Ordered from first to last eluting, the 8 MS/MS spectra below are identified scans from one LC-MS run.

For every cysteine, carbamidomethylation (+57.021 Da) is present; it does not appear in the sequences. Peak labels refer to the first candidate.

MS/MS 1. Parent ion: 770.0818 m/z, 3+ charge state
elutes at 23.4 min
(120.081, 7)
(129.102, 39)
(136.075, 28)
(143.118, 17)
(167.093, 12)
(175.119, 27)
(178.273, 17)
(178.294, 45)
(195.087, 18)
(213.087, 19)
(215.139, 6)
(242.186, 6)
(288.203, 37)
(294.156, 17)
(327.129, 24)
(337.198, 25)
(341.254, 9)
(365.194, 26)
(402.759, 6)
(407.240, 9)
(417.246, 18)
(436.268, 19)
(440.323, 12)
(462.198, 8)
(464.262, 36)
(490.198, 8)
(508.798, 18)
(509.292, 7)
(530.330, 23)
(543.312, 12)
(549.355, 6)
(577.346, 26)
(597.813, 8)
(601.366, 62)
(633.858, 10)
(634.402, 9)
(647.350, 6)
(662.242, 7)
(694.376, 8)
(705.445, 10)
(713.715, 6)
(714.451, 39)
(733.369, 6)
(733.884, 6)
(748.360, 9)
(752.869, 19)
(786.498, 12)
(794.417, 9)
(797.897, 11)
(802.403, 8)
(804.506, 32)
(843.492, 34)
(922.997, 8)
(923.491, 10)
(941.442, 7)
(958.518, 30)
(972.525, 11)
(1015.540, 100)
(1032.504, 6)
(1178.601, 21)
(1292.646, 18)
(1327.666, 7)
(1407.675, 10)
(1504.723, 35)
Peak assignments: 175.119 (y1), 288.203 (y2), 417.246 (y3), 530.330 (y4), 601.366 (y5), 714.451 (y6), 843.492 (y7), 958.518 (y8), 1015.540 (y9), 1178.601 (y10), 1292.646 (y11), 1407.675 (y12), 1504.723 (y13), 752.869 (y13 2+), 802.403 (y14 2+), 922.997 (y16 2+), 972.525 (y17 2+), 694.376 (y18 3+), 365.194 (b4), 464.262 (b5), 577.346 (b6), 705.445 (b7), 804.506 (b8), 402.759 (b8 2+), 508.798 (b10 2+), 647.350 (b12 2+), 733.369 (b14 2+), 797.897 (b15 2+), 786.498 (b8-H2O), 143.118 (a2), 337.198 (a4), 436.268 (a5), 549.355 (a6), 167.093 (GH-CO internal), 195.087 (GH internal), 213.087 (PD internal), 242.186 (IK internal), 294.156 (GHV internal), 327.129 (PDN internal), 341.254 (VIK internal), 407.240 (IGHV internal), 440.323 (VIKV internal), 662.242 (PDNYGD internal), 136.075 (Y immonium)
Plausible peptides:
1. GIGHVIKVPDNYGDEIAIELR 99%
Mods: none; Elemental formula: C103H166N28O32; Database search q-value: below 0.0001

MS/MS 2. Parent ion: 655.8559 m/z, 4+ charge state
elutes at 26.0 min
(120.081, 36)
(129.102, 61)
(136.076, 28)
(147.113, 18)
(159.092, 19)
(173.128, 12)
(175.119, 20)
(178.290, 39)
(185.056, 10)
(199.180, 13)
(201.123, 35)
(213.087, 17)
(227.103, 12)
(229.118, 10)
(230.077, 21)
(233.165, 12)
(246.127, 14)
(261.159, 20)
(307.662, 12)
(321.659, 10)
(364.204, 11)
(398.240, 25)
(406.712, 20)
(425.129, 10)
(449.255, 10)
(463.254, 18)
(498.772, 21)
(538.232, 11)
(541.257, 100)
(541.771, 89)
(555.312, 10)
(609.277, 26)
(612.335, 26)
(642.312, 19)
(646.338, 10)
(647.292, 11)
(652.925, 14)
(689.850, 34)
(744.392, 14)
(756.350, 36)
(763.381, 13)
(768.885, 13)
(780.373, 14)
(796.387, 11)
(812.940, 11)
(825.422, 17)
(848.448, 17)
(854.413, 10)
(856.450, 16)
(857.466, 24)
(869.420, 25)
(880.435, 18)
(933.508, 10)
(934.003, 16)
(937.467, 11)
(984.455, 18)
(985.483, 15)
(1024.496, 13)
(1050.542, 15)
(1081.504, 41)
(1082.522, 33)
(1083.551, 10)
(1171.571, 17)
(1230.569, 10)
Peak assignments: 147.113 (y1), 261.159 (y4 2+), 1171.571 (y9), 812.940 (y13 2+), 848.448 (y14 2+), 933.508 (y16 2+), 642.312 (b6), 321.659 (b6 2+), 406.712 (b8 2+), 463.254 (b9 2+), 498.772 (b10 2+), 555.312 (b11 2+), 612.335 (b12 2+), 857.466 (b16 2+), 1050.542 (b19 2+), 825.422 (b22 3+), 129.102 (y1-H2O), 120.081 (F immonium), 136.076 (Y immonium), 934.003 (y16 2+ isotope)
Plausible peptides:
1. SGRFGHLGLAINLITYDDRFNLK 99%
Mods: none; Elemental formula: C119H186N34O33; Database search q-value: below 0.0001

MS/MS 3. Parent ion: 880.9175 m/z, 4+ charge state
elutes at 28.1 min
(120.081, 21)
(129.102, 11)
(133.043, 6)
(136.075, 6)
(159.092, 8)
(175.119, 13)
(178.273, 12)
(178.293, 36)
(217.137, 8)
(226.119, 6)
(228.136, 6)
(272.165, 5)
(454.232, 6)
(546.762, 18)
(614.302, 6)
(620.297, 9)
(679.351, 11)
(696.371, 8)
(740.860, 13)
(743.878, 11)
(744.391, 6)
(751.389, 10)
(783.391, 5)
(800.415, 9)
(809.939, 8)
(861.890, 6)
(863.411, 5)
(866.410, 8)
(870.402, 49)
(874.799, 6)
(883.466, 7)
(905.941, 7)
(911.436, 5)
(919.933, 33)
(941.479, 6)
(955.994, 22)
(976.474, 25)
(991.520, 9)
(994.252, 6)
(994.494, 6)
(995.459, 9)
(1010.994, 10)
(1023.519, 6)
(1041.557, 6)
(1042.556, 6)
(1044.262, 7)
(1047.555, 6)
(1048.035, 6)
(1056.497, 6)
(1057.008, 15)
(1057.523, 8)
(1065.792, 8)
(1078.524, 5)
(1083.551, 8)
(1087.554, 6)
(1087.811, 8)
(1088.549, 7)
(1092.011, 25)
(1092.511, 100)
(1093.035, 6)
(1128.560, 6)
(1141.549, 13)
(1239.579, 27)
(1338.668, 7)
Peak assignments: 175.119 (y1), 751.389 (y5), 866.410 (y6), 995.459 (y7), 1092.511 (y8), 546.762 (y8 2+), 1239.579 (y9), 620.297 (y9 2+), 1338.668 (y10), 783.391 (b6), 740.860 (b12 2+), 870.402 (b15 2+), 919.933 (b16 2+), 976.474 (b17 2+), 1056.497 (b18 2+), 1092.011 (b19 2+), 1141.549 (b20 2+), 861.890 (b15-NH3 2+), 226.119 (PQ internal), 228.136 (NL internal), 120.081 (F immonium), 133.043 (C(cam) immonium), 136.075 (Y immonium), 159.092 (W immonium)
Plausible peptides:
1. TRPQYHTGPQWQSGDVICAVFPEDNLWYR 90%
Mods: only the fixed ones; Elemental formula: C159H226N44O46S; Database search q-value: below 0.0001

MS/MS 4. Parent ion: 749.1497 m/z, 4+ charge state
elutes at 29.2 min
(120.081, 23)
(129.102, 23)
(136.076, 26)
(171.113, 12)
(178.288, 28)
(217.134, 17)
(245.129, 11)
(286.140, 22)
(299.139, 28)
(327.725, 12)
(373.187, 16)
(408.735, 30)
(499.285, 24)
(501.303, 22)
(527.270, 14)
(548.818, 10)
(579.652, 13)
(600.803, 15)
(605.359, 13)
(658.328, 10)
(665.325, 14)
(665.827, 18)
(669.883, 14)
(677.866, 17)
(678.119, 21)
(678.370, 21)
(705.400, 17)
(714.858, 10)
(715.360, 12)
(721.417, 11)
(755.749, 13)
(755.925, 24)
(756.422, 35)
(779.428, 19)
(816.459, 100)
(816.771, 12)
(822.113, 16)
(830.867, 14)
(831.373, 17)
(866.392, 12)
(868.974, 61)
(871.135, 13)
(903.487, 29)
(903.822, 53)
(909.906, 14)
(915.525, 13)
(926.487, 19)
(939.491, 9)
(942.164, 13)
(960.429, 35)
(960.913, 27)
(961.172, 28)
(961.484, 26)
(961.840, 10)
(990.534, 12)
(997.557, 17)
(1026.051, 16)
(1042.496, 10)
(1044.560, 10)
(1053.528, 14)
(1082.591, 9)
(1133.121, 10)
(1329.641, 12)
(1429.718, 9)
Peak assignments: 327.725 (y5 2+), 997.557 (y8), 499.285 (y8 2+), 548.818 (y9 2+), 605.359 (y10 2+), 669.883 (y11 2+), 705.400 (y12 2+), 755.925 (y13 2+), 868.974 (y15 2+), 579.652 (y15 3+), 926.487 (y16 2+), 990.534 (y17 2+), 1026.051 (y18 2+), 1082.591 (y19 2+), 1133.121 (y20 2+), 755.749 (y20 3+), 779.428 (y21 3+), 822.113 (y22 3+), 871.135 (y23 3+), 903.487 (y24 3+), 677.866 (y24 4+), 171.113 (b2), 286.140 (b3), 373.187 (PFQ internal), 120.081 (F immonium), 678.119 (y24 4+ isotope), 678.370 (y24 4+ 2nd isotope), 756.422 (y13 2+ isotope), 903.822 (y24 3+ isotope)
Plausible peptides:
1. LGDPFQATLAKDPETAELVPMDLIRPR 99%
Mods: none; Elemental formula: C133H217N35O41S; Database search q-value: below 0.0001

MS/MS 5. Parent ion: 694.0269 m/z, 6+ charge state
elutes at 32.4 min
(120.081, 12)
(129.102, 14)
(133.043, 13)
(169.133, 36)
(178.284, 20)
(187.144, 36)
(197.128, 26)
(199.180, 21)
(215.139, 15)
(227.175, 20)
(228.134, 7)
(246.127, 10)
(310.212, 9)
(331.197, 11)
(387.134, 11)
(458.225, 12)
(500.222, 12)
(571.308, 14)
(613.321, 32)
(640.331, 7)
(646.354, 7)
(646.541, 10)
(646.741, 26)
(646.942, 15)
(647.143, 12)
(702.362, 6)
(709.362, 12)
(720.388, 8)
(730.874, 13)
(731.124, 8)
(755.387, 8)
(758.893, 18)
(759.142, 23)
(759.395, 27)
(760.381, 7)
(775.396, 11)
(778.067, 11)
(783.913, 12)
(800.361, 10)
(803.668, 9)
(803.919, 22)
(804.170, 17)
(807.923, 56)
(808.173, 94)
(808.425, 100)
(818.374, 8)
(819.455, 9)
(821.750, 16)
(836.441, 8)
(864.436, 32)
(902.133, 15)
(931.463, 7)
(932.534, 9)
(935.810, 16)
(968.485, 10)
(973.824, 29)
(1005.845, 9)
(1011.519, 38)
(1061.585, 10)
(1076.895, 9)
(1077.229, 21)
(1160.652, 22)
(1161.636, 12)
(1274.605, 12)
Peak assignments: 613.321 (y9 2+), 778.067 (y19 3+), 821.750 (y20 3+), 864.436 (y21 3+), 902.133 (y22 3+), 935.810 (y23 3+), 973.824 (y24 3+), 1011.519 (y25 3+), 1076.895 (y27 3+), 215.139 (b2), 458.225 (b4), 571.308 (b5), 818.374 (b7), 931.463 (b8), 197.128 (b2-H2O), 640.331 (b6-H2O), 800.361 (b7-H2O), 187.144 (a2), 310.212 (LPV internal), 133.043 (C(cam) immonium), 1077.229 (y27 3+ isotope)
Plausible peptides:
1. TIENLSCLPVLNTLQMAHNRLETVADIEHLRECLR 90%
Mods: only the fixed ones; Elemental formula: C176H296N54O56S3; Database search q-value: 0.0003

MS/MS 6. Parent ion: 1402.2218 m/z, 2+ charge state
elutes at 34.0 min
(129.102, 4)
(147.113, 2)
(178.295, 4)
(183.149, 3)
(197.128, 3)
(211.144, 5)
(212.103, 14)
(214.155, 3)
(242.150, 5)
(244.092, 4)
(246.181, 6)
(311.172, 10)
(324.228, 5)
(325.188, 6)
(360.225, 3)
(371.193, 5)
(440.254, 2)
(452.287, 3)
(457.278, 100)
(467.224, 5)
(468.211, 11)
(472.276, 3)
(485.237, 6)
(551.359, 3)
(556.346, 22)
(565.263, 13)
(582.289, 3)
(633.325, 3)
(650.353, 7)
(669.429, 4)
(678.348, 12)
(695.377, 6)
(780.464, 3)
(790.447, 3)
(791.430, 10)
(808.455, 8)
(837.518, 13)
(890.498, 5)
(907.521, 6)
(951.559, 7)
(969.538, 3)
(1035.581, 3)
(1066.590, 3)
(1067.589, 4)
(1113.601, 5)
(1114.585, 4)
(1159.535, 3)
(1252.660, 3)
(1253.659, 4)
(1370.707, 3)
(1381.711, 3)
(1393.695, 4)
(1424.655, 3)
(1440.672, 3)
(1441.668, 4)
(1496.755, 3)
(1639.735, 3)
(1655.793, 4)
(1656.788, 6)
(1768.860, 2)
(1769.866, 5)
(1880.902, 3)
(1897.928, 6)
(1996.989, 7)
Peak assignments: 147.113 (y1), 246.181 (y2), 360.225 (y3), 457.278 (y4), 556.346 (y5), 669.429 (y6), 837.518 (y8), 951.559 (y9), 1066.590 (y10), 1252.660 (y11), 1655.793 (y14), 1768.860 (y15), 242.150 (b2), 371.193 (b3), 485.237 (b4), 582.289 (b5), 695.377 (b6), 808.455 (b7), 907.521 (b8), 1035.581 (b9), 129.102 (y1-H2O), 440.254 (y4-NH3), 467.224 (b4-H2O), 468.211 (b4-NH3), 565.263 (b5-NH3), 678.348 (b6-NH3), 790.447 (b7-H2O), 791.430 (b7-NH3), 890.498 (b8-NH3), 214.155 (a2), 780.464 (a7), 183.149 (PL-CO internal), 197.128 (VP internal), 211.144 (PL internal), 212.103 (NP internal), 244.092 (EN internal), 311.172 (VPN internal), 324.228 (PLI internal), 325.188 (NPL internal), 551.359 (PLIVQ internal), 1067.589 (y10 isotope), 1253.659 (y11 isotope), 1656.788 (y14 isotope), 1769.866 (y15 isotope)
Plausible peptides:
1. QLENPLIVQLCDQWDNPALVPNVK 99%
Mods: only the fixed ones; Elemental formula: C125H199N33O38S; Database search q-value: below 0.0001

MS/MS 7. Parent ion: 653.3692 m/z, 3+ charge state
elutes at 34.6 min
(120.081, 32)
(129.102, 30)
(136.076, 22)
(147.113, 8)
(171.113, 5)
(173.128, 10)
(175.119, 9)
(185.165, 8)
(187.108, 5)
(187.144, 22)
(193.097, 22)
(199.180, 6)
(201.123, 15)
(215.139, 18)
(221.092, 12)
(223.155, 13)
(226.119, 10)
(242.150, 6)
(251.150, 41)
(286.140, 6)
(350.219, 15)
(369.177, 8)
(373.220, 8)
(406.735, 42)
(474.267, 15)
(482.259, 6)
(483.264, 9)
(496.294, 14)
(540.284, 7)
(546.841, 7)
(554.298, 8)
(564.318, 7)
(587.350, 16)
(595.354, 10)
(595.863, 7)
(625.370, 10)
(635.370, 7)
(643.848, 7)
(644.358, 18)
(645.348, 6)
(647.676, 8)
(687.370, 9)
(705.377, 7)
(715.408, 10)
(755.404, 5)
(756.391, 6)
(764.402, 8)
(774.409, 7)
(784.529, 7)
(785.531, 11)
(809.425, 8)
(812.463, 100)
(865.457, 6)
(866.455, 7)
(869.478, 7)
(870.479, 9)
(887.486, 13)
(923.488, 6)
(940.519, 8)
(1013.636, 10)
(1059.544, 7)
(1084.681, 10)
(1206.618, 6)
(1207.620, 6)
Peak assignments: 175.119 (y1), 373.220 (y3), 474.267 (y4), 587.350 (y5), 715.408 (y6), 812.463 (y7), 406.735 (y7 2+), 940.519 (y8), 215.139 (b2), 705.377 (b6), 923.488 (y8-NH3), 687.370 (b6-H2O), 887.486 (b8-H2O), 187.144 (a2), 120.081 (F immonium)
Plausible peptides:
1. TLFETLLSLQPQITPTR 99%
Mods: none; Elemental formula: C89H148N22O27; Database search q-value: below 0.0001

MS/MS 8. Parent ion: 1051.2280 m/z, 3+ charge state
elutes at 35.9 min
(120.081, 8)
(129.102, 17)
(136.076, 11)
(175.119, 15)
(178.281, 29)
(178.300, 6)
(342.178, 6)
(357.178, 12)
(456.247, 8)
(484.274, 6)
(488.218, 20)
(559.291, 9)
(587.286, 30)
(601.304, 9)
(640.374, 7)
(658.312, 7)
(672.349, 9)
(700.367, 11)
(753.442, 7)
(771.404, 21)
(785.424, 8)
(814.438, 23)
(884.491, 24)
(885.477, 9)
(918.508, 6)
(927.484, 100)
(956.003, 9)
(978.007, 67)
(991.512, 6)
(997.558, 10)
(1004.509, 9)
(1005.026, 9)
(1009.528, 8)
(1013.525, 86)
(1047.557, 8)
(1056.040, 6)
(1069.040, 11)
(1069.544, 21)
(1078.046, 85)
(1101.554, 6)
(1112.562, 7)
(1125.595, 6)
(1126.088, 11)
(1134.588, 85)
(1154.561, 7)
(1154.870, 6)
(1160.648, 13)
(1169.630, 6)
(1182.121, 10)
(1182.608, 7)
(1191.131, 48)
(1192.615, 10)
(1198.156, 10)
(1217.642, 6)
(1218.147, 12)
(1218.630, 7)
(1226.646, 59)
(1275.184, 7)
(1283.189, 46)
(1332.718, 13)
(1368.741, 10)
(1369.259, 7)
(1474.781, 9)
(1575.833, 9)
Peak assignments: 175.119 (y1), 814.438 (y15 2+), 927.484 (y17 2+), 978.007 (y18 2+), 1013.525 (y19 2+), 1078.046 (y20 2+), 1134.588 (y21 2+), 1191.131 (y22 2+), 1226.646 (y23 2+), 1332.718 (y25 2+), 488.218 (b5), 587.286 (b6), 700.367 (b7), 771.404 (b8), 884.491 (b9), 997.558 (b10), 1283.189 (b25 2+), 1004.509 (y19-H2O 2+), 1005.026 (y19-NH3 2+), 1069.040 (y20-H2O 2+), 1069.544 (y20-NH3 2+), 1125.595 (y21-H2O 2+), 1126.088 (y21-NH3 2+), 1182.121 (y22-H2O 2+), 1182.608 (y22-NH3 2+), 1217.642 (y23-H2O 2+), 1218.147 (y23-NH3 2+), 559.291 (a6), 357.178 (GVEA internal)
Plausible peptides:
1. MGVEAVIALLEATPETPACVVSLRGNQAVR 90%
Mods: only the fixed ones; Elemental formula: C135H231N39O43S2; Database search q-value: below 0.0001

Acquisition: Sample origin: Mus musculus. Adult mouse testis lysate in nondenaturing buffer; IP with anti-SMG6, anti-SMG7 or rabbit IgG on Dynabeads Protein G; washed; nanoLC (C18, 30 min gradient) Orbitrap MS with HCD data-dependent acquisition. Sample details: material: chromatoid body from testis; genotype: control (Smg6 floxed, Ngn3-Cre negative); extract: DDX4 immunoprecipitation (chromatoid body isolation). Enzyme used for proteolysis: trypsin. Instrument used: LTQ Orbitrap Elite. Fragmentation used: HCD.